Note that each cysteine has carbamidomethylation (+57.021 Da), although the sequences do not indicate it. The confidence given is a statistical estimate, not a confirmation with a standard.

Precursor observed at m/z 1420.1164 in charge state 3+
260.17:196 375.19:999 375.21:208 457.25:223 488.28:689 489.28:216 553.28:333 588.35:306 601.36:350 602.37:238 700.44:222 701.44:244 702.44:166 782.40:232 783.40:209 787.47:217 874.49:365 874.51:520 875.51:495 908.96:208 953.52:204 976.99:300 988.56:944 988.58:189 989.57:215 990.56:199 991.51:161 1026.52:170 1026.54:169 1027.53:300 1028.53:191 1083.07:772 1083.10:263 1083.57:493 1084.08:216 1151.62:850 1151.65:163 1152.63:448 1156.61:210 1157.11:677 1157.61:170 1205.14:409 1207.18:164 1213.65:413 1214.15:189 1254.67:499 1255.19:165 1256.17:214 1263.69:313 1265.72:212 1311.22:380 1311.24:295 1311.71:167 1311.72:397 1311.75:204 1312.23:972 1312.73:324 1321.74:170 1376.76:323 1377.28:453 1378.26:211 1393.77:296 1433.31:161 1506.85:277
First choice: VLPGWGTAGIM[+15.9949]LIFM[+15.9949]TLFAIFLTIILEIYNSSVILDIK (confidence 90%)
Modifications: oxidation on M11 and oxidation on M15; Monoisotopic mass: 4257.3489 Da; Precursor mass error: -5.0 ppm; Share of listed intensity explained: 48%; Backbone bonds with an ion: 17 of 37; From protein: Photosystem II reaction center protein H (psbH, P31555); Neutral mass: 4257.327 Da; Order not fixed by the main ion series: V1-W5, G6-A8, G9-A19, L22-T23, E27-I28, I37-K38
Peak annotations:
260.17 → y2
375.19 → y3
488.28 → y4
489.28 → y4 M+1
553.28 → b5
601.36 → y5
700.44 → y6
782.40 → b8
787.47 → y7
874.51 → y8
988.56 → y9
1026.52 → b19++
1083.07 → b20++
1151.62 → y10
1157.11 → b21++
1213.65 → y21++ or b22++
1254.67 → b23-H2O++
1263.69 → b23++
1311.22 → b24-H2O++ or y23-H2O++
1376.76 → b25++
1393.77 → y12
1433.31 → b26++
1506.85 → y13

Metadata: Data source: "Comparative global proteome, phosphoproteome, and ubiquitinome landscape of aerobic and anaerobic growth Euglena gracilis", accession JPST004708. The analysed material came from Euglena gracilis. Conditions of this sample: strain: NIES-48; material: cells; treatment: anaerobic (sealed, dark, no shaking, 2 days); medium: nitrogen-free modified Cramer-Myers medium pH 3.5; extract: K-epsilon-GG ubiquitin remnant peptide enrichment; method: timsTOF HT, 60 min gradient, DDA. The proteins had been digested by trypsin. Fragment m/z values are accurate only to about 0.5.